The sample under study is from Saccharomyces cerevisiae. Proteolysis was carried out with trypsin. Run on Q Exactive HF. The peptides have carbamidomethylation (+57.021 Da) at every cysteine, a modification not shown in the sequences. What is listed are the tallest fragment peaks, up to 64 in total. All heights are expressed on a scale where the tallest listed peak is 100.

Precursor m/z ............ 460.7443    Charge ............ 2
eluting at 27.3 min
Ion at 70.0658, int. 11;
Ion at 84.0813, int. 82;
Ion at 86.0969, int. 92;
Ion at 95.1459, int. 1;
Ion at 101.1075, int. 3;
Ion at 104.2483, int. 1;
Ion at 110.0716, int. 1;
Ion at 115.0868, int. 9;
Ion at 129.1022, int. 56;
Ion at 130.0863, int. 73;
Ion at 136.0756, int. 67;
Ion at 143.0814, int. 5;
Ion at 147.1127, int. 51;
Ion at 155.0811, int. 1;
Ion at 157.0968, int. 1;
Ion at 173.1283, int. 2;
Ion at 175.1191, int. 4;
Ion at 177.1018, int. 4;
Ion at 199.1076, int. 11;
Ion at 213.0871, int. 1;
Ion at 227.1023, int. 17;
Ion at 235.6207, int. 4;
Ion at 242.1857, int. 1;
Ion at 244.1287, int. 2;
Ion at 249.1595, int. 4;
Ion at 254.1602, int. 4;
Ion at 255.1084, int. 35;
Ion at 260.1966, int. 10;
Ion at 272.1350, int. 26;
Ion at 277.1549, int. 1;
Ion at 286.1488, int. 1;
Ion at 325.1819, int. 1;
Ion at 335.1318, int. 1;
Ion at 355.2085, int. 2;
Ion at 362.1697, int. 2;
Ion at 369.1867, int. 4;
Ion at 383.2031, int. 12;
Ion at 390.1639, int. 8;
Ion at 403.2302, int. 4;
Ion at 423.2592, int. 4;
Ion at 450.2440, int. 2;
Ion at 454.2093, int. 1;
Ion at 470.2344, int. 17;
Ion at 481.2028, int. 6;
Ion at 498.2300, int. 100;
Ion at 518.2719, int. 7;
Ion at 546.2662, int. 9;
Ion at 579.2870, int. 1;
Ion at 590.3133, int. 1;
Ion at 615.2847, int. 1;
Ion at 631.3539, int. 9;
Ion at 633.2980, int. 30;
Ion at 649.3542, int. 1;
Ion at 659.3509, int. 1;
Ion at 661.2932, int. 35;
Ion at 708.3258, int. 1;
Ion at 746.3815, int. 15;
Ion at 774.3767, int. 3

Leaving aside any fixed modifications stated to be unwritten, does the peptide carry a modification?
No modifications to list.

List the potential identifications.
1. DRPEYLK (0.99)

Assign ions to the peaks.
- 70.07: immonium P
- 84.08: immonium K-NH3
- 86.10: immonium L/I
- 101.11: immonium K
- 129.10: y1-H2O
- 130.09: y1-NH3
- 136.08: immonium Y
- 147.11: y1
- 199.11: internal PE-CO
- 227.10: internal PE
- 242.19: y2-H2O
- 249.16: internal YL-CO
- 254.16: internal RP
- 255.11: b2-NH3
- 260.20: y2
- 272.14: b2
- 277.15: internal YL
- 325.18: y5^2+
- 369.19: b3
- 383.20: internal RPE
- 390.16: internal PEY
- 403.23: y6^2+
- 423.26: y3
- 470.23: a4
- 481.20: b4-NH3
- 498.23: b4
- 546.27: internal RPEY
- 633.30: a5
- 649.35: y5
- 661.29: b5
- 746.38: a6
- 774.38: b6

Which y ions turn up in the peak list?
y1, y2, y3, y5 and y6.

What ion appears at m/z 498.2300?
Peak at m/z 498.2300, assigned b4: the first 4 residues (DRPE), charge 1+.

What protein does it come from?
Large ribosomal subunit protein uL16 (RPL10, P41805), residues 177 to 183.

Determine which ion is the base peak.
mz=498.2300; ion=b4; description=the first 4 residues (DRPE), charge 1+